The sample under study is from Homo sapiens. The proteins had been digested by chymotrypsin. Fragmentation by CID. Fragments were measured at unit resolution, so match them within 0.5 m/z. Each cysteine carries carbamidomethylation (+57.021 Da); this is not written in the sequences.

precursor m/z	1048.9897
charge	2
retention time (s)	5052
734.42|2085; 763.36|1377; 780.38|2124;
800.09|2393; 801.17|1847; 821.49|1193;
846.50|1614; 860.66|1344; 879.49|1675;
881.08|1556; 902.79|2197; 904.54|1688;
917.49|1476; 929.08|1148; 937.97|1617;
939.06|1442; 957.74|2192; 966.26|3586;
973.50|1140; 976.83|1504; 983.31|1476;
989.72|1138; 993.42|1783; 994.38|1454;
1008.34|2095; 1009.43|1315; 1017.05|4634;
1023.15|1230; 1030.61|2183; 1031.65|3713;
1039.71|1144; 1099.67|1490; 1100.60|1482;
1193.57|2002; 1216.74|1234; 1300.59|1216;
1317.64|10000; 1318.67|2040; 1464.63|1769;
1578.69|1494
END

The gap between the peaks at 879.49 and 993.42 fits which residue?
The gap is 113.93, which matches asparagine (N), residue mass 114.04.

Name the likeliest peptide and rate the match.
YEILNM[+15.9949]PNLNEEQRNGF (0.99)

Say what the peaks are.
y11 = 1317.64 | b16 2+ = 966.26 | b6 = 780.38 | y11 iso1 = 1318.67 | y8 = 993.42 | y12 = 1464.63 | y7 = 879.49 | b15 2+ = 937.97 | y14 2+ = 846.50 | b14 2+ = 881.08 | y13 = 1578.69 | b6-NH3 = 763.36 | y11-NH3 = 1300.59 | b8-H2O = 973.50

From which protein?
Immunoglobulin G-binding protein A (spa, P38507, Staphylococcus aureus), residues 109 to 125.

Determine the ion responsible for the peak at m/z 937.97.
m/z 937.97 is b15 2+: the first 15 residues (YEILNMPNLNEEQRN), charge 2+.